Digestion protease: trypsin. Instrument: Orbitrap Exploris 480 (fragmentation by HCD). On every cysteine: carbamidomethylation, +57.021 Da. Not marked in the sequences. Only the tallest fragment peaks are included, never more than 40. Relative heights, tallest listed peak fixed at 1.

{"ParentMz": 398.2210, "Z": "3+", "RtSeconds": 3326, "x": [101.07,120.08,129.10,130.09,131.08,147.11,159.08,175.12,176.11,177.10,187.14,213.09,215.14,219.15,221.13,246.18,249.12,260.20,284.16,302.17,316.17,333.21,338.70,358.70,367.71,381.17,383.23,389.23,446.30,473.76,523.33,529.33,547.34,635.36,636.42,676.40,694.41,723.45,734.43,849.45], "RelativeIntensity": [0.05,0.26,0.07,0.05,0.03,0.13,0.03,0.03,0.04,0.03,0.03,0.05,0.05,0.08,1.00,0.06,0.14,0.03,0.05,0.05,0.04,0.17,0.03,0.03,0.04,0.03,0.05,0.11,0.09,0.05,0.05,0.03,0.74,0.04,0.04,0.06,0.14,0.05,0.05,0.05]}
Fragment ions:
* 175.12 = y1
* 635.36 = y5
* 734.43 = y6
* 849.45 = y7
* 473.76 = y8^2+
* 316.17 = y8^3+
* 219.15 = a2
* 120.08 = Imm-F
Candidate peptides:
* FVPDVANFKR, probability 90%
Mods: none
Chemical formula: C56H85N15O14
Calculated monoisotopic mass: 1191.6400 Da
Precursor error: +0.9 ppm
Explained intensity: 14%
Bonds covered: 5 of 9
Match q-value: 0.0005
Residues whose order the peaks leave open: F1-V2, A6-K9